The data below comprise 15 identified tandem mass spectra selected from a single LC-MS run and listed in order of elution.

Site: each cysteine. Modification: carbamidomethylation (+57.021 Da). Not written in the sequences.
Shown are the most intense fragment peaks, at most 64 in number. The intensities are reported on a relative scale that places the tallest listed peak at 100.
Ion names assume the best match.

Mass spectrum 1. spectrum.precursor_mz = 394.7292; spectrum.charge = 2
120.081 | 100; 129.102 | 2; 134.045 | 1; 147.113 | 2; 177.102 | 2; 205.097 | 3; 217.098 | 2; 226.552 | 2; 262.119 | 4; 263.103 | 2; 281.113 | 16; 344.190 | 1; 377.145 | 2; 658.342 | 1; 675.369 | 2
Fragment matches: 147.113 is y1 +K | 675.369 is y6 | 129.102 is y1-H2O | 658.342 is y6-NH3
Top hit: INTELAK
ID confidence: high, 90%
Close rivals: none
PTMs: none; Protein match: ABC transporter permease (CBS1_02375, A0ABX5QQS1); Protein positions: 387-393; Taxon: Fervidobacterium changbaicum

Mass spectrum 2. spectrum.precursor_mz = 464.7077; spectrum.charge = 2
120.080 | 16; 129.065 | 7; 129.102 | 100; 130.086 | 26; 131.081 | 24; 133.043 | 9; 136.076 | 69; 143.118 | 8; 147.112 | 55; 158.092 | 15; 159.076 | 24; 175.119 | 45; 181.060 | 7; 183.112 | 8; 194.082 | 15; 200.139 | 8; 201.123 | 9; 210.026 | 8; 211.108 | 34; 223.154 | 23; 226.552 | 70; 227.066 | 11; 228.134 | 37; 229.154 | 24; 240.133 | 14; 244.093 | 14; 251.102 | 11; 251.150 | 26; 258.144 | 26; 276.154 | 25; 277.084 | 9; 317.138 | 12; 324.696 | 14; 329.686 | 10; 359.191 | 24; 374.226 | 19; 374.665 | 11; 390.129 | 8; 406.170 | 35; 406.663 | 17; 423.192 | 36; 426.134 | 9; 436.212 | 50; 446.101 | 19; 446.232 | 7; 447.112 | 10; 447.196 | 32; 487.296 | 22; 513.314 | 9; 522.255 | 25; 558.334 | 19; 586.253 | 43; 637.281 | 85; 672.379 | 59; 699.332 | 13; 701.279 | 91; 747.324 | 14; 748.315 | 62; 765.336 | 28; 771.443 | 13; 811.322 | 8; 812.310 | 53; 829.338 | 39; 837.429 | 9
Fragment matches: 147.112 is y1 +K | 276.154 is y2 +E | 423.192 is y3 +M[Oxidation] | 586.253 is y4 +Y | 701.279 is y5 +D | 829.338 is y6 +Q | 228.134 is b2 +VQ | 129.102 is y1-H2O | 130.086 is y1-NH3 | 258.144 is y2-H2O | 359.191 is y3-CH4SO | 522.255 is y4-CH4SO | 637.281 is y5-CH4SO | 765.336 is y6-CH4SO | 811.322 is y6-H2O | 812.310 is y6-NH3 | 406.663 is y6-NH3++ | 211.108 is b2-NH3 | 200.139 is a2 | 426.134 is internal DYM[Oxidation] | 136.076 is imm(Y)
Top hit: VQDYM[Oxidation]EK
ID confidence: very high, 99%
Close rivals: none
PTMs: oxidation on M5; Protein match: Amidohydrolase (CBS1_09760, A0ABX5QU55); Protein positions: 183-189; Taxon: Fervidobacterium changbaicum

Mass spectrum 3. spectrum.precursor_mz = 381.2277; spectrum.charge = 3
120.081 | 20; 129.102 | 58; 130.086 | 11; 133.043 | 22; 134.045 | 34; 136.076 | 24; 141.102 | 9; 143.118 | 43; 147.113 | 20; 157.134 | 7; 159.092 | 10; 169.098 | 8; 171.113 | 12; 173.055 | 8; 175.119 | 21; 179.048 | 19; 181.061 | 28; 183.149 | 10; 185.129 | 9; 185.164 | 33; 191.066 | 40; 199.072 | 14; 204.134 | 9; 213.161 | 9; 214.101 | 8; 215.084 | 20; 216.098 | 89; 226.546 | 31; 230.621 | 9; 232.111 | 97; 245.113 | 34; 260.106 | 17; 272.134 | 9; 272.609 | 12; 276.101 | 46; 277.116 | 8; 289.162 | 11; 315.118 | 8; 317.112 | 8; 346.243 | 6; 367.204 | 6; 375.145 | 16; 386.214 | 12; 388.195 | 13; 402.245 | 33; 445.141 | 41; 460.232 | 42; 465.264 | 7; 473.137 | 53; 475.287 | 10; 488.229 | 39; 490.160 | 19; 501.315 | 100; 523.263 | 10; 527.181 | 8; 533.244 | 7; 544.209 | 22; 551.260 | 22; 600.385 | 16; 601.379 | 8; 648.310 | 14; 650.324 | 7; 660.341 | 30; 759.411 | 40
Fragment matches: 147.113 is y1 +K | 204.134 is y2 +G | 660.341 is y6 | 759.411 is y7 +V | 465.264 is y9++ +AV | 213.161 is b2 +VL | 129.102 is y1-H2O | 130.086 is y1-NH3 | 185.164 is a2
Top hit: VLAVVGNREGK
ID confidence: high, 90%
Close rivals: none
PTMs: none; Protein match: Small ribosomal subunit protein uS5 (rpsE, A0ABX5QRI3); Protein positions: 39-49; Taxon: Fervidobacterium changbaicum

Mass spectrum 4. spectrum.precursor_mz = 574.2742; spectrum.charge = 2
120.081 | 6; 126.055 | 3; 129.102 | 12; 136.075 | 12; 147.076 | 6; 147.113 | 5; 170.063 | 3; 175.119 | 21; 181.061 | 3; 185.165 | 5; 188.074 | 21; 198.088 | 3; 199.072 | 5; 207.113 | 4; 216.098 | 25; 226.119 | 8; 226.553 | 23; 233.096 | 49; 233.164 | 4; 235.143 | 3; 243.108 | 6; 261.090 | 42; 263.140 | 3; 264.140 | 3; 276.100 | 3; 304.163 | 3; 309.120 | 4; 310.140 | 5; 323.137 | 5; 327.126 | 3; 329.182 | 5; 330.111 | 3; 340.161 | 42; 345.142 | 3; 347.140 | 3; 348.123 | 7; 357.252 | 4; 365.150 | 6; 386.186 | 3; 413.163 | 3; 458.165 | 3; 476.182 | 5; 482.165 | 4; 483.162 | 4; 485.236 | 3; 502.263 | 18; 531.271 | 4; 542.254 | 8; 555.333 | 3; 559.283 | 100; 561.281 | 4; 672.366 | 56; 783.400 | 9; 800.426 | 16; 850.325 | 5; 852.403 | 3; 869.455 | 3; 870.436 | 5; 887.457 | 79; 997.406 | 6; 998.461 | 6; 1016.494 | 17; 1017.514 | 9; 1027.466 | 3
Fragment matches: 175.119 is y1 +R | 304.163 is y2 +E | 502.263 is y4 +PT | 559.283 is y5 +G | 672.366 is y6 +L | 800.426 is y7 +Q | 887.457 is y8 +S | 1016.494 is y9 +E | 261.090 is b2 +ME | 348.123 is b3 +S | 476.182 is b4 +Q | 485.236 is y4-NH3 | 542.254 is y5-NH3 | 783.400 is y7-NH3 | 869.455 is y8-H2O | 870.436 is y8-NH3 | 330.111 is b3-H2O | 458.165 is b4-H2O | 233.096 is a2 | 198.088 is internal SQ-H2O | 216.098 is internal SQ | 329.182 is internal SQL | 345.142 is internal ESQ
Top hit: MESQLGPTER
ID confidence: very high, 99%
Close rivals: none
PTMs: none; Protein match: Manganese transport regulator (CBS1_00900, A0ABX5QPP2); Protein positions: 1-10; Taxon: Fervidobacterium changbaicum

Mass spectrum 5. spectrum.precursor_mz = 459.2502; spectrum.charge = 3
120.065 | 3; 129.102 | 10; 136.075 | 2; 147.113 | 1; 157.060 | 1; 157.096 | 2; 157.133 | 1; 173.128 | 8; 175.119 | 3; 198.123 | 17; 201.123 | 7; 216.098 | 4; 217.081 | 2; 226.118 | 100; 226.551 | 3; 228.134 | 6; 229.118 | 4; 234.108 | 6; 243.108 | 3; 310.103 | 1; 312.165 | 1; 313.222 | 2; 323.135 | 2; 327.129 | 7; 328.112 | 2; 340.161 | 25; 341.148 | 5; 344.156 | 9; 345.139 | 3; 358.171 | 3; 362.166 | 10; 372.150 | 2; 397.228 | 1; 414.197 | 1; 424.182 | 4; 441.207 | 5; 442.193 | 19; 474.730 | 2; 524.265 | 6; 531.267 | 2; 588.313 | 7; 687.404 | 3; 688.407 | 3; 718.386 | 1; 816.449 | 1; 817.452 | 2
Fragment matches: 175.119 is y1 +R | 474.730 is y7++ | 524.265 is y8++ +V | 588.313 is y9++ +K | 201.123 is b2 +SL | 173.128 is a2
Top hit: SLKVEMEEVRR
ID confidence: high, 90%
Close rivals: none
PTMs: none; Protein match: Glycerol-3-phosphate dehydrogenase [NAD(P)+] (gpsA, A0ABX5QR69); Protein positions: 312-322; Taxon: Fervidobacterium changbaicum

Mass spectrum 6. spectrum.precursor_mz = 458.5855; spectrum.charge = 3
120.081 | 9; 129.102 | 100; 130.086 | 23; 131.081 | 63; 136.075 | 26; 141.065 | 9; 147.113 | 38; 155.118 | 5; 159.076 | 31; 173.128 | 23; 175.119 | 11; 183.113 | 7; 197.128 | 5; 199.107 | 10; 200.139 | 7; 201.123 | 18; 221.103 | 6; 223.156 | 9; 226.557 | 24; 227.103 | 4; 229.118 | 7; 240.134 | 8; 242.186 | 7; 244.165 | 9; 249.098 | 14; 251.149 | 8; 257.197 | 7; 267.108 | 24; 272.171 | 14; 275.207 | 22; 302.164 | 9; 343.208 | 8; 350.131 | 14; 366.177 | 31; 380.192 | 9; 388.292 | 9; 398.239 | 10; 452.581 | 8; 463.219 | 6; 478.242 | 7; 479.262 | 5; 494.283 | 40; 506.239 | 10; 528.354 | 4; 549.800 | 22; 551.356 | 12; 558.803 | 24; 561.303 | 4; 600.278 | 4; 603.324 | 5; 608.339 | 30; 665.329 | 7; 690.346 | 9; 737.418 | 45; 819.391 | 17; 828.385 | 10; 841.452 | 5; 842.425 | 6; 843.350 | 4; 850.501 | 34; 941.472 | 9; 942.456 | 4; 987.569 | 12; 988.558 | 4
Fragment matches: 147.113 is y1 +K | 275.207 is y2 +K | 388.292 is y3 +L | 551.356 is y4 +Y | 737.418 is y6 +GE | 850.501 is y7 +I | 987.569 is y8 +H | 494.283 is y8++ | 558.803 is y9++ +E | 608.339 is y10++ +V | 159.076 is b2 +GT | 129.102 is y1-H2O | 130.086 is y1-NH3 | 257.197 is y2-H2O | 549.800 is y9-H2O++ | 141.065 is b2-H2O | 240.134 is b3-H2O | 506.239 is b5-H2O | 131.081 is a2 | 452.581 is precursor-H2O+++ | 173.128 is internal TV-CO | 183.113 is internal TV-H2O | 201.123 is internal TV | 223.156 is internal HI-CO | 229.118 is internal VE | 242.186 is internal LK | 249.098 is internal EH-H2O | 251.149 is internal HI | 267.108 is internal EH | 350.131 is internal GEY | 366.177 is internal VEH | 380.192 is internal EHI | 463.219 is internal IGEY | 479.262 is internal VEHI | 136.075 is imm(Y)
Top hit: GTVEHIGEYLKK
ID confidence: very high, 99%
Close rivals: none
PTMs: none; Protein match: NADH-dependent alcohol dehydrogenase (CBS1_07345, A0ABX5QTG6); Protein positions: 17-28; Taxon: Fervidobacterium changbaicum

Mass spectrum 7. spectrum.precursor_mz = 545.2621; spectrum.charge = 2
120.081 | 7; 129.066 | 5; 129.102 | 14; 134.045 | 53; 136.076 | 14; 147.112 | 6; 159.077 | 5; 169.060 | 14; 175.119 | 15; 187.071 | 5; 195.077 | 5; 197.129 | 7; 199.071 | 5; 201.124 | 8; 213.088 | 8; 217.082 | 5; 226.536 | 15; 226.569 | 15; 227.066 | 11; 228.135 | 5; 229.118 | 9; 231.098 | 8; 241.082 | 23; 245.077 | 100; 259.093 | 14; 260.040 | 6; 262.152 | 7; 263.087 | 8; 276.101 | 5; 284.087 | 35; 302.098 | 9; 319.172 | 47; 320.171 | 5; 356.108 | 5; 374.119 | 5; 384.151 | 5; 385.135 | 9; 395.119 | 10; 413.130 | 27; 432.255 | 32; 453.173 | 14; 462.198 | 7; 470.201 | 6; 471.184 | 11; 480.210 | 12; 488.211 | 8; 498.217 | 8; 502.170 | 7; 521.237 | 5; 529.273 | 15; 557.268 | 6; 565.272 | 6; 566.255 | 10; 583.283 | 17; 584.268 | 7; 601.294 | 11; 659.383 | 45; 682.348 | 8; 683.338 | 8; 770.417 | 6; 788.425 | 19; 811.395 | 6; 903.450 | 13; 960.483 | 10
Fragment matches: 175.119 is y1 +R | 262.152 is y2 +S | 319.172 is y3 +G | 432.255 is y4 +L | 659.383 is y6 +IN | 788.425 is y7 +E | 903.450 is y8 +D | 187.071 is b2 +EG | 302.098 is b3 +D | 529.273 is y5-NH3 | 770.417 is y7-H2O | 169.060 is b2-H2O | 284.087 is b3-H2O | 413.130 is b4-H2O | 159.077 is a2
Top hit: EGDEINLGSR
ID confidence: very high, 99%
Close rivals: none
PTMs: none; Protein match: FprA family A-type flavoprotein (CBS1_09745, A0ABX5QU41); Protein positions: 126-135; Taxon: Fervidobacterium changbaicum

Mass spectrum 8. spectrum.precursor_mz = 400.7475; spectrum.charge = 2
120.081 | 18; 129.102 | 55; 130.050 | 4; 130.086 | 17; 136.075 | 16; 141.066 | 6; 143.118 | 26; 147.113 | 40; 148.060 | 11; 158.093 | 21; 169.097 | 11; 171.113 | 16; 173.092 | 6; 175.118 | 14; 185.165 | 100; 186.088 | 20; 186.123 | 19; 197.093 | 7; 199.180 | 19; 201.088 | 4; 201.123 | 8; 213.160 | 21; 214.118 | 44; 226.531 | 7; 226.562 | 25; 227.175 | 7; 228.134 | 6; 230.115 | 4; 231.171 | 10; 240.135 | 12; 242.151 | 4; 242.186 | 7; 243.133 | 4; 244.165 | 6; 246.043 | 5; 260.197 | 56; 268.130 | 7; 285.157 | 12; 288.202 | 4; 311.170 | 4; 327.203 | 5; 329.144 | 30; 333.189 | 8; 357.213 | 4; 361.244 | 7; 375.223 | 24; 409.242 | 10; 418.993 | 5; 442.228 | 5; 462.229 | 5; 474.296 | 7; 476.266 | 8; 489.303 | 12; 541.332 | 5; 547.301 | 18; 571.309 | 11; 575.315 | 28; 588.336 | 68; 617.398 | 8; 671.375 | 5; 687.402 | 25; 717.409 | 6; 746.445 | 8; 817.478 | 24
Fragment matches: 147.113 is y1 +K | 260.197 is y2 +L | 375.223 is y3 +D | 474.296 is y4 +V | 588.336 is y5 +N | 687.402 is y6 +V | 213.160 is b2 +LV | 327.203 is b3 +N | 129.102 is y1-H2O | 130.086 is y1-NH3 | 242.186 is y2-H2O | 357.213 is y3-H2O | 571.309 is y5-NH3 | 409.242 is b4-NH3 | 185.165 is a2 | 329.144 is internal NVD | 442.228 is internal NVDL
Top hit: LVNVDLK
ID confidence: very high, 99%
Close rivals: none
PTMs: none; Protein match: Phospho-sugar mutase (CBS1_09450, A0AAE5XD35); Protein positions: 163-169; Taxon: Fervidobacterium changbaicum

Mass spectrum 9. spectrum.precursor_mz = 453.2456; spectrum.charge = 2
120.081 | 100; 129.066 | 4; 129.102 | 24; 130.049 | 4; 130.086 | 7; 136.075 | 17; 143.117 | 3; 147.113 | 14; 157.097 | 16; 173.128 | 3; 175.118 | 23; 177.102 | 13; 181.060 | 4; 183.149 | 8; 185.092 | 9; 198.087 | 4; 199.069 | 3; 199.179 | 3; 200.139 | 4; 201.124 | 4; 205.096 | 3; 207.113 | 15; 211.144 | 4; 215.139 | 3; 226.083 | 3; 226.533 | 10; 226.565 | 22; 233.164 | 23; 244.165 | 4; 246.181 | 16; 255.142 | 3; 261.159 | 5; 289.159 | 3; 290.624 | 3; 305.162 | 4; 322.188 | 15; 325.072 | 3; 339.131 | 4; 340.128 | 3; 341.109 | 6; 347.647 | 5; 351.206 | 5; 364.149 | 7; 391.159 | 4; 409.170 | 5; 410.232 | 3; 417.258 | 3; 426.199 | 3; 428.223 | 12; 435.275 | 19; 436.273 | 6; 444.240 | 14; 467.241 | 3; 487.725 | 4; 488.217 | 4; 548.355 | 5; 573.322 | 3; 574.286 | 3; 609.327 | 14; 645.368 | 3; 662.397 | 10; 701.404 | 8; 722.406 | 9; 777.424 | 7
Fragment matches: 175.118 is y1 +R | 322.188 is y2 +F | 435.275 is y3 +L | 548.355 is y4 +I | 662.397 is y5 +N | 777.424 is y6 +D | 305.162 is y2-NH3 | 417.258 is y3-H2O | 645.368 is y5-NH3 | 226.083 is b2-H2O | 340.128 is b3-H2O | 341.109 is b3-NH3 | 444.240 is precursor-H2O++ | 120.081 is imm(F)
Top hit: QDNILFR
ID confidence: very high, 99%
Close rivals: none
PTMs: none; Protein match: Ferredoxin (CBS1_01760, A0ABX5QQ45); Protein positions: 312-318; Taxon: Fervidobacterium changbaicum

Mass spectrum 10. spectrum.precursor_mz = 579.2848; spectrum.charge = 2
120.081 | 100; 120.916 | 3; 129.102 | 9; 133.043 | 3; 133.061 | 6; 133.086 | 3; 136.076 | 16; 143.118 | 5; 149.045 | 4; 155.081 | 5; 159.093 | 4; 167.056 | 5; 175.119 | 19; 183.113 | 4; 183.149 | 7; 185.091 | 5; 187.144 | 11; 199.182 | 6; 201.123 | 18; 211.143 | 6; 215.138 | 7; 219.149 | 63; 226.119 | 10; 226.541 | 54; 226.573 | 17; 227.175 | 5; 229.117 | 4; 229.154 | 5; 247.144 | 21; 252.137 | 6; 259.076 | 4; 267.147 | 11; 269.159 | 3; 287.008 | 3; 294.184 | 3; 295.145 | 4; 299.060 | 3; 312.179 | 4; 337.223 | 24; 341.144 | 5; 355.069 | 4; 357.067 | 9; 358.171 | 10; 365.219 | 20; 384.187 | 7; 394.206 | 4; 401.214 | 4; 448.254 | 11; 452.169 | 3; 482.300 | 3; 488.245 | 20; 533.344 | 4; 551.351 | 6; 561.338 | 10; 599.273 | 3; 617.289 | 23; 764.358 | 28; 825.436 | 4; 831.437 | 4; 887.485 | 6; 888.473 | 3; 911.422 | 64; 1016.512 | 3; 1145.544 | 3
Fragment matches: 175.119 is y1 +R | 401.214 is y3 +PE | 488.245 is y4 +S | 617.289 is y5 +E | 764.358 is y6 +F | 911.422 is y7 +F | 247.144 is b2 +FV | 384.187 is y3-NH3 | 599.273 is y5-H2O | 219.149 is a2 | 185.091 is internal SP | 267.147 is internal FF-CO | 295.145 is internal FF | 120.081 is imm(F)
Top hit: FVFFESPER
ID confidence: very high, 99%
Close rivals: none
PTMs: none; Protein match: Ribosomal RNA small subunit methyltransferase I (rsmI, A0ABX5QSQ3); Protein positions: 155-163; Taxon: Fervidobacterium changbaicum

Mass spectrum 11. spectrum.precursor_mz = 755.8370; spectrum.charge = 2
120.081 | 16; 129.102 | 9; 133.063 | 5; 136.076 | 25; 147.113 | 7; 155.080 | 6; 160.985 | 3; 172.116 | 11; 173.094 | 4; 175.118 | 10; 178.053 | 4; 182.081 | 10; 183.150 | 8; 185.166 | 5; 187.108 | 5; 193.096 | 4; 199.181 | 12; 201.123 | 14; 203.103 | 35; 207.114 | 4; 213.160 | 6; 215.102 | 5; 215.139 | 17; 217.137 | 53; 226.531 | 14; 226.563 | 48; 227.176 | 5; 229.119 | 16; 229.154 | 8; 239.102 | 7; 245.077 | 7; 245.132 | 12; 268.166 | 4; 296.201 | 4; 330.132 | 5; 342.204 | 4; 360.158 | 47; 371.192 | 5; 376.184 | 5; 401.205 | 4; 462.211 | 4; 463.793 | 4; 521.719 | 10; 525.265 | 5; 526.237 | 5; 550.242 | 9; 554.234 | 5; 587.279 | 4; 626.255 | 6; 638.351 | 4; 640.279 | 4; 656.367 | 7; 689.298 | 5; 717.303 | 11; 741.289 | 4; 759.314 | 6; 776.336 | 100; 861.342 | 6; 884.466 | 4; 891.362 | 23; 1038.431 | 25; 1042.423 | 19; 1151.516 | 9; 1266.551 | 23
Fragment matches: 175.118 is y1 +R | 550.242 is y4 +CQS | 776.336 is y6 +PE | 891.362 is y7 +D | 1038.431 is y8 +F | 1151.516 is y9 +L | 1266.551 is y10 +D | 245.132 is b2 +MI | 360.158 is b3 +D | 759.314 is y6-NH3 | 217.137 is a2 | 201.123 is internal ID-CO | 229.119 is internal ID | 342.204 is internal IDL | 376.184 is internal DLF | 120.081 is imm(F)
Top hit: MIDLFDPECQSR
ID confidence: very high, 99%
Close rivals: none
PTMs: only the fixed ones; Protein match: Ribosome biogenesis GTPase YqeH (yqeH, A0AAE5XBN7); Protein positions: 215-226; Taxon: Fervidobacterium changbaicum

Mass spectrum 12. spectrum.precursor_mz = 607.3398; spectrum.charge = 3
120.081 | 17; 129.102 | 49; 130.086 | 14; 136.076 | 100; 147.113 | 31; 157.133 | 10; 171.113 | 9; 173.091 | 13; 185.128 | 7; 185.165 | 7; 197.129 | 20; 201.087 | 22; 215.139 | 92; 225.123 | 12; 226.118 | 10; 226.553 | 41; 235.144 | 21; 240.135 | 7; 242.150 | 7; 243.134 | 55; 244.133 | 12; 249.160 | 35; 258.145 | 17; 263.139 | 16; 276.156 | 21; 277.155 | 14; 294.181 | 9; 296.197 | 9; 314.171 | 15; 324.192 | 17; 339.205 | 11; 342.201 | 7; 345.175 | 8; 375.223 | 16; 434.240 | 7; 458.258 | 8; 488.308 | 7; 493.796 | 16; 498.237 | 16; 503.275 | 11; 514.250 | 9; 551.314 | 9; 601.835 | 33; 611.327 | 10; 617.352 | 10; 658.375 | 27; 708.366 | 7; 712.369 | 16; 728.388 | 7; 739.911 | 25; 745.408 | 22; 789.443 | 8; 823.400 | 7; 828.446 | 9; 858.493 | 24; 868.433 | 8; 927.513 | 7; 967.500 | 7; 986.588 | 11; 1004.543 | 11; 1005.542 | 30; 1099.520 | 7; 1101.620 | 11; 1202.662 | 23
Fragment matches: 147.113 is y1 +K | 276.156 is y2 +E | 375.223 is y3 +V | 488.308 is y4 +I | 617.352 is y5 +E | 745.408 is y6 +Q | 858.493 is y7 +I | 986.588 is y8 +K | 493.796 is y8++ | 1101.620 is y9 +D | 551.314 is y9++ | 1202.662 is y10 +T | 601.835 is y10++ | 658.375 is y11++ +I | 739.911 is y12++ +Y | 789.443 is y13++ +V | 243.134 is b2 +EL | 342.201 is b3 +V | 129.102 is y1-H2O | 130.086 is y1-NH3 | 258.145 is y2-H2O | 728.388 is y6-NH3 | 225.123 is b2-H2O | 324.192 is b3-H2O | 828.446 is b14-H2O++ | 215.139 is a2 | 235.144 is internal VY-CO | 242.150 is internal IQ | 249.160 is internal YI-CO | 263.139 is internal VY | 277.155 is internal YI | 345.175 is internal TDK | 458.258 is internal ITDK | 136.076 is imm(Y)
Top hit: ELVYITDKIQEIVEK
ID confidence: very high, 99%
Close rivals: none
PTMs: none; Protein match: YjbQ family protein (CBS1_08065, A0ABX5QT26); Protein positions: 17-31; Taxon: Fervidobacterium changbaicum

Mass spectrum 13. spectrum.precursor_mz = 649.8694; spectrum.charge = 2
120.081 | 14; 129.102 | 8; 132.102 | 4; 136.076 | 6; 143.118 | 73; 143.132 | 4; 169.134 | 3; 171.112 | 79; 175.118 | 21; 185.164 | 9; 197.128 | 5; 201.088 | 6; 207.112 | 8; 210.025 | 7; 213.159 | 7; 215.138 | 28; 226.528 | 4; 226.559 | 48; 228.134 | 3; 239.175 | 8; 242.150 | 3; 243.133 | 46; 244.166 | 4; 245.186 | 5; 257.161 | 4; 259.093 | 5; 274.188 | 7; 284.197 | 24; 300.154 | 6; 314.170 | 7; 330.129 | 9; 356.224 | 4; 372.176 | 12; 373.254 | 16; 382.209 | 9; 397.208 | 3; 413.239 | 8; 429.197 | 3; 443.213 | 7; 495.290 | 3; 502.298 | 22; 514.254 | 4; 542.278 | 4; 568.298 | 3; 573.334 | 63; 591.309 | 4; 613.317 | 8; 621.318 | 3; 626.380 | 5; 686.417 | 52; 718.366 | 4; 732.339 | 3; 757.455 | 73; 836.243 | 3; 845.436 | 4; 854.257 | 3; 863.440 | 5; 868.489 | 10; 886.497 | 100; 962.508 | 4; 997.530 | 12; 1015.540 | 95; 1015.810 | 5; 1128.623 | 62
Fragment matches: 175.118 is y1 +R | 274.188 is y2 +V | 373.254 is y3 +V | 502.298 is y4 +E | 573.334 is y5 +A | 686.417 is y6 +L | 757.455 is y7 +A | 886.497 is y8 +E | 1015.540 is y9 +E | 1128.623 is y10 +L | 171.112 is b2 +AV | 284.197 is b3 +L | 413.239 is b4 +E | 542.278 is b5 +E | 613.317 is b6 +A | 257.161 is y2-NH3 | 356.224 is y3-NH3 | 868.489 is y8-H2O | 997.530 is y9-H2O | 143.118 is a2 | 185.164 is internal VL-CO | 201.088 is internal EA | 213.159 is internal VL | 215.138 is internal LE-CO | 243.133 is internal LE | 259.093 is internal EE | 300.154 is internal AEV | 314.170 is internal EAL | 330.129 is internal EEA | 372.176 is internal LEE | 443.213 is internal LEEA
Top hit: AVLEEALAEVVR
ID confidence: very high, 99%
Close rivals: none
PTMs: none; Protein match: YicC family protein (CBS1_07355, A0ABX5QST6); Protein positions: 133-144; Taxon: Fervidobacterium changbaicum

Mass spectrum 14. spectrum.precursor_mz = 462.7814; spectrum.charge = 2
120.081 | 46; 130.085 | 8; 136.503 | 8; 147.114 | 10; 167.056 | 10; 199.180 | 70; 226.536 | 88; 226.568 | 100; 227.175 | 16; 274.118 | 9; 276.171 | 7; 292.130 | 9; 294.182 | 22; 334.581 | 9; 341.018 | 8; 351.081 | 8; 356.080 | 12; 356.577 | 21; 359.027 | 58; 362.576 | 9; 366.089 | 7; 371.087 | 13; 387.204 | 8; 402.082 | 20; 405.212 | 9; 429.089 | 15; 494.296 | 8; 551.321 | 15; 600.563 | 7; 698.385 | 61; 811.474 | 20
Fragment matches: 147.114 is y1 +K | 294.182 is y2 +F | 494.296 is y4 +SL | 551.321 is y5 +G | 698.385 is y6 +F | 811.474 is y7 +L | 227.175 is b2 +LL | 130.085 is y1-NH3 | 276.171 is y2-H2O | 199.180 is a2 | 274.118 is internal FGS-H2O | 292.130 is internal FGS | 405.212 is internal LFGS | 120.081 is imm(F)
Top hit: LLFGSLFK
ID confidence: very high, 99%
Close rivals: none
PTMs: none; Protein match: Lipopolysaccharide biosynthesis protein (CBS1_08490, A0ABX5QTD5); Protein positions: 656-663; Taxon: Fervidobacterium changbaicum

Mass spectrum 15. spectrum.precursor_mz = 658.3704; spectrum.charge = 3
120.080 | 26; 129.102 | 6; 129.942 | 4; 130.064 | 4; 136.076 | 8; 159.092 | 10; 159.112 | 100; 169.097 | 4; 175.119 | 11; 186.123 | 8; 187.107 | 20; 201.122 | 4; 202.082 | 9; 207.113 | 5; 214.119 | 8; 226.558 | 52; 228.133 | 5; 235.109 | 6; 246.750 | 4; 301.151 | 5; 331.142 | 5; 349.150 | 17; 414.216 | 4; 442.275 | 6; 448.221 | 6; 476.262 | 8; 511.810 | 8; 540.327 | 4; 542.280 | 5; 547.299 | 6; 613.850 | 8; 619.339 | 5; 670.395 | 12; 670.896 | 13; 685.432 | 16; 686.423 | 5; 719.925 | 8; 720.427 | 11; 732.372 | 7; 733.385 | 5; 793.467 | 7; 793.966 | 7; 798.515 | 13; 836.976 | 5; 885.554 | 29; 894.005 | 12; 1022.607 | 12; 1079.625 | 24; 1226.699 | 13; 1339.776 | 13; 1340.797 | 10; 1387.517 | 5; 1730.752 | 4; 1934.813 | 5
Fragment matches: 175.119 is y1 +R | 685.432 is y7 | 798.515 is y8 +L | 885.554 is y9 +S | 1022.607 is y10 +H | 511.810 is y10++ | 1079.625 is y11 +G | 540.327 is y11++ | 1226.699 is y12 +F | 613.850 is y12++ | 1339.776 is y13 +L | 670.395 is y13++ | 719.925 is y14++ +V | 793.467 is y15++ +F | 836.976 is y16++ +S | 894.005 is y17++ +N | 187.107 is b2 +SV | 301.151 is b3 +N | 169.097 is b2-H2O | 159.112 is a2 | 186.123 is internal VN-CO | 201.122 is internal SL | 202.082 is internal NS | 207.113 is internal SF-CO | 214.119 is internal VN | 228.133 is internal LGG | 235.109 is internal SF | 331.142 is internal NSF-H2O | 349.150 is internal NSF | 448.221 is internal VNSF | 120.080 is imm(F) | 670.896 is y13++ M+1 | 720.427 is y14++ M+1 | 793.966 is y15++ M+1
Top hit: SVNSFVLFGHSLGGLIAVR
ID confidence: very high, 99%
Close rivals: none
PTMs: none; Protein match: Alpha/beta hydrolase (CBS1_08260, A0ABX5QTE8); Protein positions: 75-93; Taxon: Fervidobacterium changbaicum

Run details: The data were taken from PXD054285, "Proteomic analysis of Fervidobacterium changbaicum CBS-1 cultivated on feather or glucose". Species: Fervidobacterium changbaicum. The sample: strain: CBS-1; genome: CP026721. Digest: trypsin. The instrument in this experiment was Orbitrap Exploris 480.